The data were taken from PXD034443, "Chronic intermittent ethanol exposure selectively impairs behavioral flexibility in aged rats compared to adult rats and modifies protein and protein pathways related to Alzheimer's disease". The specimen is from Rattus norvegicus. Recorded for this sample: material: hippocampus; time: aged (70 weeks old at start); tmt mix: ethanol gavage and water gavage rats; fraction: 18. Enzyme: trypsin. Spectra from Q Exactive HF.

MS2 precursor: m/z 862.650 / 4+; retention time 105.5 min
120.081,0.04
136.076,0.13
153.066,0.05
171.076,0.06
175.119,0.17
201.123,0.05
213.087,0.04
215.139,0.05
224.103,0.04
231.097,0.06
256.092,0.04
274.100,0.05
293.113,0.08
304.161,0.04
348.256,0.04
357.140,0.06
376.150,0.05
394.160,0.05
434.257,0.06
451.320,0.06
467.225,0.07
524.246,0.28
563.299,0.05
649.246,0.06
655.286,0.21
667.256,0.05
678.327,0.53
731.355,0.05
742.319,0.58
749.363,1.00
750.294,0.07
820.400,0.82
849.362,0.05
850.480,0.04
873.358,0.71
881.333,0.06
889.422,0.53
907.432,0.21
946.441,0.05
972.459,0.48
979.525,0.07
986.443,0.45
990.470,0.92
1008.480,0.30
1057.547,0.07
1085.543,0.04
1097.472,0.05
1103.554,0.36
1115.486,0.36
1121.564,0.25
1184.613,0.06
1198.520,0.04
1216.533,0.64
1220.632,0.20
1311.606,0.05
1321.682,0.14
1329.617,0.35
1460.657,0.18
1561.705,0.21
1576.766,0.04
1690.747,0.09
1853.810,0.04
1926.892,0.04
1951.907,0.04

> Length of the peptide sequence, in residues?
The peptide has 28 residues.

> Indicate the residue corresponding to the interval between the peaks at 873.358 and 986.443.
Gap of 113.085 observed, consistent with residue mass 113.084 for leucine or isoleucine (L/I).

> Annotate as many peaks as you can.
136.076 Imm-Y
175.119 y1
201.123 internal VT
213.087 internal ET-H2O
215.139 internal TL
231.097 internal ET
293.113 internal EY
304.161 y2
376.150 internal YET-H2O
394.160 internal YET
434.257 b1
467.225 y3
524.246 y4
563.299 b2
655.286 y5
678.327 b3
731.355 b4-H2O
742.319 y6
749.363 b4
820.400 b5
873.358 y7
889.422 b6-H2O
907.432 b6
986.443 y8
990.470 b7-H2O
1008.480 b7
1097.472 y9-H2O
1103.554 b8-H2O
1115.486 y9
1121.564 b8
1198.520 y10-H2O
1216.533 y10
1220.632 b9
1311.606 y11-H2O
1321.682 b10
1329.617 y11
1460.657 y12
1561.705 y13
1576.766 b13-H2O
1690.747 y14
1853.810 y15

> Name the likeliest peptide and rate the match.
(tmtpro)-EEDAASTLVTGSEYETMLTEIMSMGYER
Probability: 0.99